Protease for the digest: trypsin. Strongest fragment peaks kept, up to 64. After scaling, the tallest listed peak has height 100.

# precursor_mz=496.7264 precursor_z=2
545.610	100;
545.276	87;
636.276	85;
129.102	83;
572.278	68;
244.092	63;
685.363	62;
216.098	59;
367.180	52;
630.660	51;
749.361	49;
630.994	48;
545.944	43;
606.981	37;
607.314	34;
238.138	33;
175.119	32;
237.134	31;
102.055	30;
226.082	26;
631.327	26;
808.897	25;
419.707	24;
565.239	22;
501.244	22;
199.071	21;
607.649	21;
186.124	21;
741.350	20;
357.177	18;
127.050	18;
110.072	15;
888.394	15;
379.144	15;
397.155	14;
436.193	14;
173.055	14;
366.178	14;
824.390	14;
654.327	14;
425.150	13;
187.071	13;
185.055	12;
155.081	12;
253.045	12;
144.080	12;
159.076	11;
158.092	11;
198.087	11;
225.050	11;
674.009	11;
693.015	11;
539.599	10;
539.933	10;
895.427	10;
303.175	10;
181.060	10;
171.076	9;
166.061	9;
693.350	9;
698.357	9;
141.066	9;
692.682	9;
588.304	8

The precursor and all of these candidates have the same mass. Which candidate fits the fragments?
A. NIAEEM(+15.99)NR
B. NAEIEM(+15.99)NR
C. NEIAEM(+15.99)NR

Which one? C, NEIAEM(+15.99)NR. Count the b and y ions that match: 3 for A, 3 for B and 7 for C.

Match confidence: 99%
Fragment ions:
* 636.276 = y5
* 572.278 = y5-CH4SO
* 244.092 = b2
* 685.363 = y6-CH4SO
* 216.098 = a2
* 749.361 = y6
* 175.119 = y1
* 102.055 = immonium E
* 226.082 = b2-H2O
* 565.239 = y4
* 501.244 = y4-CH4SO
* 357.177 = b3
* 436.193 = y3
* 366.178 = y6-H2O 2+
* 158.092 = y1-NH3